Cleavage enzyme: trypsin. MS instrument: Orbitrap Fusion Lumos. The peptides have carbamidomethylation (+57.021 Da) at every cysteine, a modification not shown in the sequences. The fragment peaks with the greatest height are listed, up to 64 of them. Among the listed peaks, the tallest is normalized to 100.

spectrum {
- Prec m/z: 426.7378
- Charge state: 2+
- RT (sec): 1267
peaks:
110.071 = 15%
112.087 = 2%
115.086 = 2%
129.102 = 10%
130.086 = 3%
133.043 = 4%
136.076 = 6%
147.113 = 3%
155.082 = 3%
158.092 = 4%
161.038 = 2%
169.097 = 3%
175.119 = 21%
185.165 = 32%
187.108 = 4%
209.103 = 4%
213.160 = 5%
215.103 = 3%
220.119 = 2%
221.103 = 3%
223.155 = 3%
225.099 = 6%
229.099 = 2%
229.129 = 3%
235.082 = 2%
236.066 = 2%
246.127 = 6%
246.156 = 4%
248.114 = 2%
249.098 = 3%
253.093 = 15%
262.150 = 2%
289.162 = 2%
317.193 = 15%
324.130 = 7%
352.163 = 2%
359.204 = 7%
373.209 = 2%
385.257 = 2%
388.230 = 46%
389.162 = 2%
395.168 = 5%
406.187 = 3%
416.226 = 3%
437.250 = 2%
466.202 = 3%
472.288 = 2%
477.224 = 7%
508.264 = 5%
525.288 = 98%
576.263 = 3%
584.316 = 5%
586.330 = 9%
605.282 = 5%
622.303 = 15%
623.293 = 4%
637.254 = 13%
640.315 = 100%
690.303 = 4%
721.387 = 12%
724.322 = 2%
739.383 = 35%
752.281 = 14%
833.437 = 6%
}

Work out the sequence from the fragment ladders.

The precursor has m/z 426.7378 and charge 2+, which gives a neutral mass of 851.461 Da.

The y series is read from the C-terminus and starts from water plus a proton (19.018):
y1 175.119: +156.101 = R
y2 246.156: +71.037 = A
y3 317.193: +71.037 = A
y4 388.230: +71.037 = A
y5 525.288: +137.058 = H
y6 640.315: +115.027 = D
y7 739.383: +99.068 = V
The last y ion falls 113.09 short of MH+, which corresponds to L/I

Matched peptide: LVDHAAAR. Calculated mass: 851.461 Da. The steps do not tell L from I, so the letters chosen there are not shown by the ladders.

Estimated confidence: 99%
What each peak is: imm(H) 110.071, imm(R-NH3) 112.087, y1-NH3 158.092, y1 175.119, a2 185.165, int VD-CO 187.108, int HA 209.103, b2 213.160, int VD 215.103, int DH-CO 225.099, y2-NH3 229.129, y2 246.156, int DH 253.093, y3 317.193, int DHA 324.130, int VDH 352.163, y4 388.230, int DHAA 395.168, y5-NH3 508.264, y5 525.288, y6-H2O 622.303, y6-NH3 623.293, y6 640.315, y7 739.383